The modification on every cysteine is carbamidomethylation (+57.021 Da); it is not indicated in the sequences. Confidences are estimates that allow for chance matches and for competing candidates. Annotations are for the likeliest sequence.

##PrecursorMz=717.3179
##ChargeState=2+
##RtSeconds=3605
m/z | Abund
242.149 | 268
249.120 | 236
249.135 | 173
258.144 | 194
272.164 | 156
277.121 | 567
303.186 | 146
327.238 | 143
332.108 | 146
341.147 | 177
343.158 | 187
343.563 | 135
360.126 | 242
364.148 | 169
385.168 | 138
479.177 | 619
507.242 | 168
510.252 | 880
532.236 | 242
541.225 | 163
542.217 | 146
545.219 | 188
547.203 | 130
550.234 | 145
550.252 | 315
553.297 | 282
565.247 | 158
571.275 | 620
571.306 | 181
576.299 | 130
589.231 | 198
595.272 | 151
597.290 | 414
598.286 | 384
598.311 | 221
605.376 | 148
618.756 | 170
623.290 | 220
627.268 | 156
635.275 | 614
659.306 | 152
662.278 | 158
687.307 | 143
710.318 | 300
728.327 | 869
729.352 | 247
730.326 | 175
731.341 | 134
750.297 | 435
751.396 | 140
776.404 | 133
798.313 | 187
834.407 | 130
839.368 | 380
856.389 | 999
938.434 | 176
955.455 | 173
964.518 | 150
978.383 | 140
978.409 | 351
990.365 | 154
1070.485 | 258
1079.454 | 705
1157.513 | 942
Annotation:
249.120	a2+
258.144	y2-H2O+
277.121	b2+
332.108	internal ESD
364.148	b3+
479.177	b4+
510.252	y4+
597.290	y5+
635.275	y11-NH3++
710.318	y6-H2O+
728.327	y6+
839.368	y7-NH3+
856.389	y7+
938.434	y8-NH3+
955.455	y8+
1070.485	y9+
1157.513	y10+
Sequences that fit: {"FESDVQMSSFEK": "99%"}
Explained intensity: 45%
Protein match: Small ribosomal subunit protein mS35 (rsm24, Q09705)
Species: Schizosaccharomyces pombe
Precursor neutral mass: 1432.621 Da
Residues whose order the peaks leave open: F1-E2, S9-K12
Probably co-isolated: AVAITDIDPDM[Oxidation]EK, charge 2, m/z 717.34; its peaks: b3+ 242.149, b6+ 571.306, y6+ 750.297, y8+ 978.409, y9+ 1079.454

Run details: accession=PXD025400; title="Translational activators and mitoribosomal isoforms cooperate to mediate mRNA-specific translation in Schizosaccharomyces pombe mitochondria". The sample analysed here came from Schizosaccharomyces pombe 927. Experimental condition: material: mitochondria; extract: anti-cMyc immunoprecipitate. The digesting enzyme was trypsin. Mass spectrometer used: timsTOF Pro.